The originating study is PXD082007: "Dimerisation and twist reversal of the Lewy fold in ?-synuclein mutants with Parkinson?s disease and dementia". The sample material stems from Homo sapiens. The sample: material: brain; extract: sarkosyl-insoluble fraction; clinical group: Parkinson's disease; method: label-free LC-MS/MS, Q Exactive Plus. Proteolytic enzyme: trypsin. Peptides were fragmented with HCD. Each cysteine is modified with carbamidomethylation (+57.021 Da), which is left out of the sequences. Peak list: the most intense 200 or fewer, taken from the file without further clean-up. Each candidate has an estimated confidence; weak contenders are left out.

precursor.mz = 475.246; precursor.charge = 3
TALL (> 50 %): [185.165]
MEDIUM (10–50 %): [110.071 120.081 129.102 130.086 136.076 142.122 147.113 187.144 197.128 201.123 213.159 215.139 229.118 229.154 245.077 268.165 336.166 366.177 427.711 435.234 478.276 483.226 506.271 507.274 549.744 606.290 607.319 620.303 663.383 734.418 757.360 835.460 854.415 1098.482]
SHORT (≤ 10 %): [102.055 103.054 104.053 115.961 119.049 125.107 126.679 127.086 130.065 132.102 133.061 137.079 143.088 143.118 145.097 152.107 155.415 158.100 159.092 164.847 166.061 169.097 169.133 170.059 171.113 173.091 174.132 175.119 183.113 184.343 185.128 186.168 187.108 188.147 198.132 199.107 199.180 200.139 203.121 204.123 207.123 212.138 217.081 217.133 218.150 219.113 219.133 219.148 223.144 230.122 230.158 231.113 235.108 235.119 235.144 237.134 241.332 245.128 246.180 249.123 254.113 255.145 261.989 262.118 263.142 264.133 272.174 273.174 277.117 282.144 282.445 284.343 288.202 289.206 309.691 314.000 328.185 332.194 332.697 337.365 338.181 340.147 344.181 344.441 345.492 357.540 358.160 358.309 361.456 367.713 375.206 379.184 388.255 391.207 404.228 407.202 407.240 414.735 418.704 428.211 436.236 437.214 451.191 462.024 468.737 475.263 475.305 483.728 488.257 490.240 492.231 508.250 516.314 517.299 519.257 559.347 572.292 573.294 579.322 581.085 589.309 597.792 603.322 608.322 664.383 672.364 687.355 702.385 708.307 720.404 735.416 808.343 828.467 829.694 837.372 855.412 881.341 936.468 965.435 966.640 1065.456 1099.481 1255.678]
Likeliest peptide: LVIDEPHTDWAK
Assignment confidence: 99%
Cleavages seen: 10 of 11
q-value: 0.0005
Protein's organism: Homo sapiens
Peptide ends: one end was not made by the enzyme
Order not fixed by the main ion series: L1-V2
Matched peaks: 185.165 a2, 854.415 y7, 147.113 y1, 427.711 y7^2, 213.159 b2, 129.102 y1-H2O, 110.071 immonium H, 483.226 y8-H2O^2, 130.086 y1-NH3, 1098.482 y9, 336.166 int PHT, 201.123 y2-NH3, 549.744 y9^2, 606.290 y10^2, 757.360 y6, 620.303 y5, 855.412 y7 isotope, 102.055 immonium E, 404.228 y3, 379.184 y6^2, 451.191 int PHTD, 428.211 y7^2 isotope, 418.704 y7-H2O^2, 159.092 immonium W, 708.307 int PHTDWA, 186.168 a2 isotope, 483.728 y8-H2O^2 isotope, 218.150 y2, 358.160 int IDE, 492.231 y8^2, 328.185 int VID, 519.257 y4, 1099.481 y9 isotope, 340.147 int IDE-H2O, 200.139 y2-H2O